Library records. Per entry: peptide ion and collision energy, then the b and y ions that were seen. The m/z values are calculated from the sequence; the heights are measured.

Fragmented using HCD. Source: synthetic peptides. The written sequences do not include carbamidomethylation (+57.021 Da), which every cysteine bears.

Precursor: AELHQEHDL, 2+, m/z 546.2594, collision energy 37
* 132.102, 122 (y1)
* 201.087, 999 (b2)
* 247.129, 224 (y2)
* 314.171, 34 (b3)
* 384.188, 589 (y3)
* 389.678, 593 (y6^2+)
* 446.220, 91 (y7^2+)
* 451.230, 203 (b4)
* 480.712, 202 (b8^2+)
* 510.741, 28 (y8^2+)
* 513.230, 162 (y4)
* 579.289, 206 (b5)
* 641.289, 231 (y5)
* 708.331, 302 (b6)
* 778.348, 454 (y6)
* 845.390, 31 (b7)
* 891.432, 107 (y7)
* 960.417, 17 (b8)

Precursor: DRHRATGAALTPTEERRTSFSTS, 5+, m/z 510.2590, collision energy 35
* 106.050, 423 (y1)
* 207.098, 40 (y2)
* 272.135, 19 (b2)
* 283.151, 19 (b4^2+)
* 318.670, 6 (b5^2+)
* 384.207, 63 (b11^3+)
* 397.704, 27 (b7^2+)
* 409.194, 5 (b3)
* 433.223, 204 (b8^2+)
* 466.560, 42 (y12^3+)
* 468.742, 999 (b9^2+)
* 471.244, 63 (y8^2+)
* 525.284, 732 (b10^2+)
* 535.765, 67 (y9^2+)
* 536.269, 33 (b15^3+)
* 565.295, 34 (b4)
* 575.807, 114 (b11^2+)
* 585.295, 9 (y16^3+)
* 588.303, 33 (b16^3+)
* 650.810, 64 (y11^2+)
* 699.336, 690 (y12^2+)
* 739.379, 31 (b14^2+)
* 749.860, 59 (y13^2+)
* 936.476, 12 (b9)

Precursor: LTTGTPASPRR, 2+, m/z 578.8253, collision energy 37
* 175.119, 658 (y1)
* 215.139, 345 (b2)
* 342.201, 818 (y6^2+)
* 373.208, 31 (b4)
* 392.725, 126 (y7^2+)
* 421.236, 127 (y8^2+)
* 428.273, 129 (y3)
* 471.759, 497 (y9^2+)
* 474.256, 55 (b5)
* 515.305, 85 (y4)
* 522.283, 485 (y10^2+)
* 586.342, 75 (y5)
* 683.395, 999 (y6)
* 784.442, 76 (y7)
* 841.464, 226 (y8)
* 942.512, 192 (y9)
* 982.532, 131 (b10)
* 1043.559, 61 (y10)

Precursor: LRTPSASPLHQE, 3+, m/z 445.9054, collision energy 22
* 148.060, 18 (y1)
* 234.650, 12 (b4^2+)
* 270.192, 10 (b2)
* 276.119, 39 (y2)
* 278.166, 52 (b5^2+)
* 312.161, 664 (y5^2+)
* 313.685, 82 (b6^2+)
* 355.677, 273 (y6^2+)
* 357.201, 344 (b7^2+)
* 371.240, 30 (b3)
* 391.196, 4 (y7^2+)
* 405.727, 7 (b8^2+)
* 413.178, 127 (y3)
* 526.262, 99 (y4)
* 530.799, 5 (b10^2+)
* 555.325, 193 (b5)
* 594.828, 14 (b11^2+)
* 611.812, 7 (y11^2+)
* 623.315, 999 (y5)
* 626.362, 611 (b6)
* 710.347, 192 (y6)
* 713.394, 261 (b7)
* 781.384, 52 (y7)
* 868.416, 10 (y8)

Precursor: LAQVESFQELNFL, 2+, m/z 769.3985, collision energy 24
* 132.102, 64 (y1)
* 185.128, 94 (b2)
* 279.170, 999 (y2)
* 313.187, 490 (b3)
* 393.213, 250 (y3)
* 412.255, 273 (b4)
* 506.297, 104 (y4)
* 541.298, 457 (b5)
* 628.330, 207 (b6)
* 635.340, 85 (y5)
* 763.398, 145 (y6)
* 775.398, 169 (b7)
* 903.457, 241 (b8)
* 910.467, 71 (y7)
* 997.499, 93 (y8)
* 1032.500, 593 (b9)
* 1126.542, 48 (y9)
* 1145.584, 341 (b10)
* 1225.610, 30 (y10)
* 1259.627, 541 (b11)
* 1406.695, 47 (b12)

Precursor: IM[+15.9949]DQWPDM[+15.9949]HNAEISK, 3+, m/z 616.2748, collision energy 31
* 147.113, 176 (y1)
* 234.145, 415 (y2)
* 261.127, 285 (b2)
* 347.229, 162 (y3)
* 376.154, 158 (b3)
* 399.709, 75 (y7^2+)
* 473.227, 260 (y8^2+)
* 476.271, 48 (y4)
* 504.212, 152 (b4)
* 530.740, 63 (y9^2+)
* 579.266, 999 (y10^2+)
* 661.352, 209 (y6)
* 672.306, 451 (y11^2+)
* 686.276, 14 (b11^2+)
* 690.292, 146 (b5)
* 736.335, 37 (y12^2+)
* 750.798, 31 (b12^2+)
* 793.849, 297 (y13^2+)
* 798.410, 158 (y7)
* 807.340, 8 (b13^2+)
* 867.367, 180 (y14^2+)
* 945.446, 76 (y8)
* 1060.473, 59 (y9)
* 1157.526, 595 (y10)
* 1343.605, 64 (y11)

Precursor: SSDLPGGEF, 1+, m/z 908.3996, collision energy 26
* 290.098, 57 (b3)
* 352.150, 7 (y3)
* 403.182, 28 (b4)
* 409.172, 7 (y4)
* 500.235, 26 (b5)
* 506.225, 999 (y5)
* 557.257, 9 (b6)
* 614.278, 21 (b7)
* 619.309, 47 (y6)
* 734.336, 4 (y7)
* 743.321, 72 (b8)

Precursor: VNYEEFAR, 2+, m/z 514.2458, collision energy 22
* 175.119, 37 (y1)
* 214.119, 613 (b2)
* 246.156, 54 (y2)
* 377.182, 94 (b3)
* 393.224, 134 (y3)
* 407.690, 99 (y6^2+)
* 464.712, 106 (y7^2+)
* 506.225, 106 (b4)
* 522.267, 374 (y4)
* 635.267, 15 (b5)
* 651.310, 351 (y5)
* 782.336, 6 (b6)
* 814.373, 999 (y6)
* 853.373, 7 (b7)
* 928.416, 258 (y7)

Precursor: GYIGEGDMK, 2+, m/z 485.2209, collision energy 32
* 147.113, 85 (y1)
* 221.092, 278 (b2)
* 278.153, 343 (y2)
* 334.176, 17 (b3)
* 375.179, 30 (y7^2+)
* 391.198, 6 (b4)
* 393.180, 36 (y3)
* 450.202, 169 (y4)
* 579.244, 97 (y5)
* 636.266, 999 (y6)
* 749.350, 412 (y7)

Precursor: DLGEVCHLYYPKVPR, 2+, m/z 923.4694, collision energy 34
* 175.119, 161 (y1)
* 229.118, 287 (b2)
* 272.172, 655 (y2)
* 286.140, 419 (b3)
* 371.240, 141 (y3)
* 415.182, 393 (b4)
* 499.335, 40 (y4)
* 514.251, 168 (b5)
* 586.832, 191 (y9^2+)
* 596.388, 976 (y5)
* 666.848, 208 (y10^2+)
* 716.382, 105 (y11^2+)
* 759.451, 514 (y6)
* 780.903, 34 (y12^2+)
* 809.414, 214 (y13^2+)
* 811.340, 320 (b7)
* 865.956, 153 (y14^2+)
* 922.515, 999 (y7)
* 1035.599, 711 (y8)
* 1087.488, 235 (b9)
* 1172.657, 437 (y9)
* 1250.551, 204 (b10)
* 1332.688, 416 (y10)
* 1431.757, 103 (y11)

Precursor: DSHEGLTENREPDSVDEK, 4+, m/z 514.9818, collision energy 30
* 147.113, 241 (y1)
* 203.066, 42 (b2)
* 276.155, 636 (y2)
* 320.140, 44 (b6^2+)
* 340.125, 96 (b3)
* 370.664, 159 (b7^2+)
* 391.182, 442 (y3)
* 395.185, 66 (y7^2+)
* 469.168, 139 (b4)
* 473.551, 130 (y12^3+)
* 490.251, 161 (y4)
* 526.189, 604 (b5)
* 537.757, 120 (y9^2+)
* 570.257, 34 (b10^2+)
* 577.283, 445 (y5)
* 594.778, 999 (y10^2+)
* 634.779, 235 (b11^2+)
* 639.273, 536 (b6)
* 647.964, 33 (y17^3+)
* 659.299, 926 (y11^2+)
* 683.305, 47 (b12^2+)
* 692.310, 167 (y6)
* 709.823, 695 (y12^2+)
* 740.321, 103 (b7)
* 740.819, 127 (b13^2+)
* 784.335, 89 (b14^2+)
* 789.362, 112 (y7)

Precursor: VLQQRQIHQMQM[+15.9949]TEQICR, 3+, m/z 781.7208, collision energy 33
* 175.119, 243 (y1)
* 213.160, 70 (b2)
* 335.150, 52 (y2)
* 448.234, 53 (y3)
* 502.293, 339 (b8^2+)
* 566.323, 671 (b9^2+)
* 576.292, 46 (y4)
* 631.843, 229 (b10^2+)
* 695.872, 191 (b11^2+)
* 705.335, 78 (y5)
* 739.321, 64 (y11^2+)
* 753.437, 46 (b6)
* 769.390, 77 (b12^2+)
* 806.383, 293 (y6)
* 866.521, 361 (b7)
* 884.435, 999 (b14^2+)
* 953.418, 114 (y7)
* 1003.580, 359 (b8)
* 1066.001, 54 (y16^2+)
* 1081.476, 138 (y8)
* 1212.517, 80 (y9)

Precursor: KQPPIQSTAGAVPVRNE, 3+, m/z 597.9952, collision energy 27
* 148.060, 62 (y1)
* 257.161, 29 (b2)
* 262.103, 4 (y2)
* 282.679, 7 (b5^2+)
* 307.666, 235 (y5^2+)
* 346.708, 60 (b6^2+)
* 354.214, 13 (b3)
* 357.201, 39 (y6^2+)
* 390.224, 10 (b7^2+)
* 418.204, 15 (y3)
* 440.748, 18 (b8^2+)
* 451.266, 8 (b4)
* 476.267, 24 (b9^2+)
* 504.777, 80 (b10^2+)
* 517.273, 26 (y4)
* 540.296, 156 (b11^2+)
* 564.350, 57 (b5)
* 589.830, 79 (b12^2+)
* 614.326, 999 (y5)
* 692.409, 36 (b6)
* 713.394, 111 (y6)
* 719.886, 6 (y14^2+)
* 768.412, 60 (y15^2+)
* 779.441, 13 (b7)
* 784.431, 49 (y7)
* 832.442, 71 (y16^2+)
* 841.453, 225 (y8)
* 880.489, 31 (b8)
* 912.490, 60 (y9)
* 951.526, 54 (b9)
* 1008.547, 24 (b10)
* 1079.584, 113 (b11)
* 1100.569, 13 (y11)
* 1178.653, 27 (b12)